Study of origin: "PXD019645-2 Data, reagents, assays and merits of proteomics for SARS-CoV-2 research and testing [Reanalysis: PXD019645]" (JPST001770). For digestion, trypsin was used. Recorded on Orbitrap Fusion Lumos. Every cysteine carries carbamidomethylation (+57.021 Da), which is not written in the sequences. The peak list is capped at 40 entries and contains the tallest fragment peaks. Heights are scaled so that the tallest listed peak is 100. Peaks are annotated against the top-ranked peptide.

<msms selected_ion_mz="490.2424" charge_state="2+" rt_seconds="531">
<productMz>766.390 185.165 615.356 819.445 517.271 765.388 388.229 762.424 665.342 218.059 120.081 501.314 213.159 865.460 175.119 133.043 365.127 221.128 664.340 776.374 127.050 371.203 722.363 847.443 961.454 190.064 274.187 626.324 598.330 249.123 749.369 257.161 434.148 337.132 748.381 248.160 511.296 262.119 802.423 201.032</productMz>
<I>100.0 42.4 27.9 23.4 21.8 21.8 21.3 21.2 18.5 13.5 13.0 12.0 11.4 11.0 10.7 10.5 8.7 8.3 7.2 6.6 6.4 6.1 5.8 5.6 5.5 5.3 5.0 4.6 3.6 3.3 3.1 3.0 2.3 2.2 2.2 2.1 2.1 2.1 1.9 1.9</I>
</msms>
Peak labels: 175.119 [y1+ +R] | 274.187 [y2+ +V] | 388.229 [y3+ +N] | 501.314 [y4+ +I] | 615.356 [y5+ +N] | 762.424 [y6+ +F] | 819.445 [y7+ +G] | 218.059 [b2+ +CG] | 365.127 [b3+ +F] | 257.161 [y2-NH3+] | 371.203 [y3-NH3+] | 598.330 [y5-NH3+] | 802.423 [y7-NH3+] | 133.043 [a1+] | 190.064 [a2+] | 337.132 [a3+] | 120.081 [imm(F)]
Peptide matches: {"CGFNINVR": 0.99}
Chemical formula: C41H66N14O12S
Monoisotopic mass: 978.4705 Da
Precursor mass error: -0.3 ppm
Matched intensity: 39%
Backbone bonds with an ion: 7 of 7